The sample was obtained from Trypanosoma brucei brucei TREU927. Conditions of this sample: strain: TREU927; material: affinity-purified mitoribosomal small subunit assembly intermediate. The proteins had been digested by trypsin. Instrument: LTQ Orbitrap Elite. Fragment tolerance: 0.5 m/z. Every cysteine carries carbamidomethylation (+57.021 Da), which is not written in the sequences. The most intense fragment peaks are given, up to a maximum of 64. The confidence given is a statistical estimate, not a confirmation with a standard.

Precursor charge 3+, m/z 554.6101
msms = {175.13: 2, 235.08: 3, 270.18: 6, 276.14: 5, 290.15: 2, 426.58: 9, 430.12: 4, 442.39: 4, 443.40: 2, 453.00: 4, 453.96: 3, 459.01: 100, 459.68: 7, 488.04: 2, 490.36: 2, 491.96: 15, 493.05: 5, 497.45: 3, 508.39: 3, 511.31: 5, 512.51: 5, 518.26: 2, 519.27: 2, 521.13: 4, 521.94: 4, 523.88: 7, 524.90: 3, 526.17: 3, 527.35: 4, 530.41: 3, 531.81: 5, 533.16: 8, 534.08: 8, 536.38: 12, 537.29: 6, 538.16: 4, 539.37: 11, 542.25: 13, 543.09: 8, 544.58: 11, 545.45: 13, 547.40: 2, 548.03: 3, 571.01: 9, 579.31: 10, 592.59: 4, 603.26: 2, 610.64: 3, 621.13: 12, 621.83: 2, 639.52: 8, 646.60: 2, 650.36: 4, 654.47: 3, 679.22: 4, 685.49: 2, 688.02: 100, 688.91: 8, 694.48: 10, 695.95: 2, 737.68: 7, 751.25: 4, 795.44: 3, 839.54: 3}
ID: TSVPHVQCSSHAVPR (almost certain)
Modified residues: only the fixed ones; Elemental formula: C69H112N24O22S; Calculated monoisotopic mass: 1660.8104 Da; Matched intensity: 56%; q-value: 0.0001; Protein's organism: Trypanosoma brucei
What each peak is: [(175.13, "y1"), (442.39, "y4"), (579.31, "y5"), (571.01, "y10^2"), (639.52, "y11^2"), (426.58, "y11^3"), (688.02, "y12^2"), (459.01, "y12^3"), (491.96, "y13^3"), (621.13, "b6"), (542.25, "b10^2"), (270.18, "b3-18"), (533.16, "b10-18^2")]